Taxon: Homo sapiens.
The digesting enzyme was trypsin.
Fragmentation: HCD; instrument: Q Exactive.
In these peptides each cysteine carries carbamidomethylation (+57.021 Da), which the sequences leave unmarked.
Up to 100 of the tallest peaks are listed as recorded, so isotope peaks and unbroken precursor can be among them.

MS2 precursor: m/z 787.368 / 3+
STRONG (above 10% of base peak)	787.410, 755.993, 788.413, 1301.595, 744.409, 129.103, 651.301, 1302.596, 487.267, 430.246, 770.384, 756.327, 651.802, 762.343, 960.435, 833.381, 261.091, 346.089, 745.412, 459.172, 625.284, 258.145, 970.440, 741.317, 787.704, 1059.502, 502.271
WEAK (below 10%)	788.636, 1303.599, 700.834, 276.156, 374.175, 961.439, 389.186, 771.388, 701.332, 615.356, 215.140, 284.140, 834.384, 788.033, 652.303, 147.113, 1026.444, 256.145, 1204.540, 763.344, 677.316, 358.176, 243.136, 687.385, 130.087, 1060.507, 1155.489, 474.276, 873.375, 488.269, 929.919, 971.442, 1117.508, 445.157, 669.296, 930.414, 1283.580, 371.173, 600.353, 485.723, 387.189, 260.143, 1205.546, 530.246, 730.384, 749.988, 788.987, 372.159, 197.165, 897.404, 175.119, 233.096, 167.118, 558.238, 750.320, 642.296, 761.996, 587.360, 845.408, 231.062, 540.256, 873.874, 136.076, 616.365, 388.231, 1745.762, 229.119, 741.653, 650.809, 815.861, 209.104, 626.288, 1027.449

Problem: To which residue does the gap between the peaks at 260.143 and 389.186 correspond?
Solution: gap=129.043; residue=glutamate (E); residue mass=129.043

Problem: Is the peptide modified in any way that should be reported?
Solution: Yes, namely deamidation on Q18.

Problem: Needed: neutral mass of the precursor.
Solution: 2359.082 Da, the result of (m/z minus 1.00728) times 3.

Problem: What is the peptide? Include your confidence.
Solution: KMEIIDDDVPSFHAHGYQ(+0.98)EK (0.98)

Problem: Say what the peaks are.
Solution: 147.11 y1; 276.16 y2; 625.28 y5; 762.34 y6; 833.38 y7; 970.44 y8; 485.72 y8++; 1117.51 y9; 1204.54 y10; 1301.60 y11; 651.30 y11++; 700.83 y12++; 815.86 y14++; 873.38 y15++; 929.92 y16++; 260.14 b2; 389.19 b3; 502.27 b4; 615.36 b5; 730.38 b6; 845.41 b7; 960.44 b8; 1059.50 b9; 129.10 y1-H2O; 130.09 y1-NH3; 258.15 y2-H2O; 387.19 y3-H2O; 1283.58 y11-H2O; 642.30 y11-H2O++; 371.17 b3-H2O; 372.16 b3-NH3; 474.28 a4; 587.36 a5; 209.10 int HA; 215.14 int EI-CO; 229.12 int ID; 231.06 int DD; 233.10 int ME-CO; 243.14 int EI; 261.09 int ME; 346.09 int DDD; 374.18 int MEI; 445.16 int DDDV; 459.17 int IDDD; 540.26 int PSFHA; 677.32 int PSFHAH; 136.08 imm(Y); 616.37 b5 13C; 626.29 y5 13C; 651.80 y11++ 13C; 652.30 y11++ 13C2; 701.33 y12++ 13C; 763.34 y6 13C; 834.38 y7 13C; 873.87 y15++ 13C; 930.41 y16++ 13C; 961.44 b8 13C; 971.44 y8 13C; 1060.51 b9 13C; 1205.55 y10 13C; 1302.60 y11 13C; 1303.60 y11 13C2

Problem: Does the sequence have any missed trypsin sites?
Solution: 1 altogether: after K1.

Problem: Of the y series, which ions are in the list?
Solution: y1, y2, y5, y6, y7, y8, y9, y10, y11, y12, y14, y15 and y16.

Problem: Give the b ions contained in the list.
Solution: b2, b3, b4, b5, b6, b7, b8 and b9.

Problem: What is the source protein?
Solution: Beta-crystallin B2 (CRYBB2, P43320), residues 121 to 140.